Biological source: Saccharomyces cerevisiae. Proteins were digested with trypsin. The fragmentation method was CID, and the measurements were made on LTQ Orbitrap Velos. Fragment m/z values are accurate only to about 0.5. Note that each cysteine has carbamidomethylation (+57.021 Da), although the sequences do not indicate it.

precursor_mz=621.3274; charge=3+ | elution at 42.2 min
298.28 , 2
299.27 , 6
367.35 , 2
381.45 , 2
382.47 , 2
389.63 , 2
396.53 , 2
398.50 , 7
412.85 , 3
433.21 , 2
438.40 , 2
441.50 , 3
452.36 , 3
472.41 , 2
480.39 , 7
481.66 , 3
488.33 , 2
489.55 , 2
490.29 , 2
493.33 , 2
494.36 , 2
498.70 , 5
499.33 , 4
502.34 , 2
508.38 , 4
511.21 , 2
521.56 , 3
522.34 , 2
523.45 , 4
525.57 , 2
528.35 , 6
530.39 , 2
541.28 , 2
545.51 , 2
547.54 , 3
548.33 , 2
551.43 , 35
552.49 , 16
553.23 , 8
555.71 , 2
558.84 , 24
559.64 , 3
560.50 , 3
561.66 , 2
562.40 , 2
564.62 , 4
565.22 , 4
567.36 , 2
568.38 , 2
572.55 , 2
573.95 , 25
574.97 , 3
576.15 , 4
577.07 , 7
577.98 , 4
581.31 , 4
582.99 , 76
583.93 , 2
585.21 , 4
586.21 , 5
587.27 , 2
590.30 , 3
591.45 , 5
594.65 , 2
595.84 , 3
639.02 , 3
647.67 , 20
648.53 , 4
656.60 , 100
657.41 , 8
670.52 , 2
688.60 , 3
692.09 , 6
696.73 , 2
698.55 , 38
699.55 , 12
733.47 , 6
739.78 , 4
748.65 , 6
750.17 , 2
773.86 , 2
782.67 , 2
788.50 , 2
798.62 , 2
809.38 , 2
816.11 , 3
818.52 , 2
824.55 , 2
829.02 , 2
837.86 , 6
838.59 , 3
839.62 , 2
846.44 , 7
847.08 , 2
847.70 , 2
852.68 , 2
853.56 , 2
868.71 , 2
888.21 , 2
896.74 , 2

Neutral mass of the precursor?
1860.960 Da [(m/z − 1.00728) × 3].

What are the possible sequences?
VAPVLAFPADGPNNTVGGR[Label:13C(6)15N(4)] (90%)

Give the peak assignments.
299.27 (y3) | 480.39 (b5) | 499.33 (y5) | 551.43 (b6) | 552.49 (b6 M+1) | 573.95 (y12-H2O^2+) | 582.99 (y12^2+) | 647.67 (y13-H2O^2+) | 656.60 (y13^2+) | 698.55 (b7) | 699.55 (b7 M+1)